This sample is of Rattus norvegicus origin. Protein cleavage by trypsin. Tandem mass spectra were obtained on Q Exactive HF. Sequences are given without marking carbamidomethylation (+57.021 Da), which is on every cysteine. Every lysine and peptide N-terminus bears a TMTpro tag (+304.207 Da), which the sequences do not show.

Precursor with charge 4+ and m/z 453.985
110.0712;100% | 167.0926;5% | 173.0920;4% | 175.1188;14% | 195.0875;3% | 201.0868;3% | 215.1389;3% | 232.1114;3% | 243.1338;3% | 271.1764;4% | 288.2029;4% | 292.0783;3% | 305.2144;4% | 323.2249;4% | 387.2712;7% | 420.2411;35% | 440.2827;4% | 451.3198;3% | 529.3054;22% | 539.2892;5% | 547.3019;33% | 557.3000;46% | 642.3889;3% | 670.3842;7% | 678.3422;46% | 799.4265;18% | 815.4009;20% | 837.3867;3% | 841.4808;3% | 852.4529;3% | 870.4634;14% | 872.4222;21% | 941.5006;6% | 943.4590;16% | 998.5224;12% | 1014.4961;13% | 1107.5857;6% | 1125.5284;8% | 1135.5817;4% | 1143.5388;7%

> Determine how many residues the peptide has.
Its length is 13 residues.

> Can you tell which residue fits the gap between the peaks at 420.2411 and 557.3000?
Observed 137.0589, residue mass 137.0589, matched to histidine (H).

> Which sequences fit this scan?
#1 DHLEAAGHMCVLR (very high)

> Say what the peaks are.
imm H 110.0712 | internal GH-CO 167.0926 | internal EA-CO 173.0920 | y1 175.1188 | internal GH 195.0875 | internal EA 201.0868 | internal LE-CO 215.1389 | internal LE 243.1338 | y2-NH3 271.1764 | y2 288.2029 | internal MC 292.0783 | whole tag 305.2144 | y3 387.2712 | b1 420.2411 | a2 529.3054 | b2-H2O 539.2892 | y4 547.3019 | b2 557.3000 | a3 642.3889 | b3 670.3842 | y5 678.3422 | b4 799.4265 | y6 815.4009 | b5-H2O 852.4529 | b5 870.4634 | y7 872.4222 | b6 941.5006 | y8 943.4590 | b7 998.5224 | y9 1014.4961 | a8 1107.5857 | y10-H2O 1125.5284 | b8 1135.5817 | y10 1143.5388

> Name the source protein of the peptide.
Glycosyltransferase 1 domain-containing protein 1 (Glt1d1, D3ZUX2), residues 24 to 36; number of other genes with the same peptide: 1.

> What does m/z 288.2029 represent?
The peak at m/z 288.2029 comes from y2, that is, the last 2 residues (LR), charge 1+.

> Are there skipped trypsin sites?
It has none.